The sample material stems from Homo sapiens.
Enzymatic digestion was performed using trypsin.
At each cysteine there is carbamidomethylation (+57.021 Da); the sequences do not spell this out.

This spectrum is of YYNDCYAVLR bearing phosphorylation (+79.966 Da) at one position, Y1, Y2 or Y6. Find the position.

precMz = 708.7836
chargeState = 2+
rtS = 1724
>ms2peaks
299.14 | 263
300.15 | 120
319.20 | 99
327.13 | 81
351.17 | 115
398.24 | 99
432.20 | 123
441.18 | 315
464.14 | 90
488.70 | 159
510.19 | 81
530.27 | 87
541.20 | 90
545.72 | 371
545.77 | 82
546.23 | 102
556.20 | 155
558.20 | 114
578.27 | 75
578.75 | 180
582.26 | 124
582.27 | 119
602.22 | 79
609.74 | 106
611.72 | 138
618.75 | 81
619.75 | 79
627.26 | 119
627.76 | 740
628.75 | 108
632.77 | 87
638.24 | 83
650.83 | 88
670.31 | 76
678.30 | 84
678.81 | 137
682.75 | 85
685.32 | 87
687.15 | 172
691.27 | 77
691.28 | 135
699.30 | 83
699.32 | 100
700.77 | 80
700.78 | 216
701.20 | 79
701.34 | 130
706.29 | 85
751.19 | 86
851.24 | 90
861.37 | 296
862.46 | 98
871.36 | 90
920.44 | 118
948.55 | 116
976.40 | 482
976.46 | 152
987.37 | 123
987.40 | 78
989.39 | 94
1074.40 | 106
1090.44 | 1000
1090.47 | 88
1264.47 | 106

Y6 is the site: YYNDCY(+79.97)AVLR. Judged by y8++ at 545.72, y7+ at 976.40 and y8+ at 1090.44, the fit is to Y6 and not to Y2. The modification must be on Y6, not on Y1, to fit y8++ at 545.72, y7+ at 976.40 and y8+ at 1090.44.

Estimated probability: 99%
Interpreted peaks: {"y8+": 1090.44, "y7+": 976.40, "y8++": 545.72, "b3+": 441.18, "y6+": 861.37, "a2+": 299.14, "y7++": 488.70, "b4+": 556.20, "y5+": 701.34, "y9++": 627.26, "y5++": 351.17, "y9-NH3++": 618.75, "b2+": 327.13}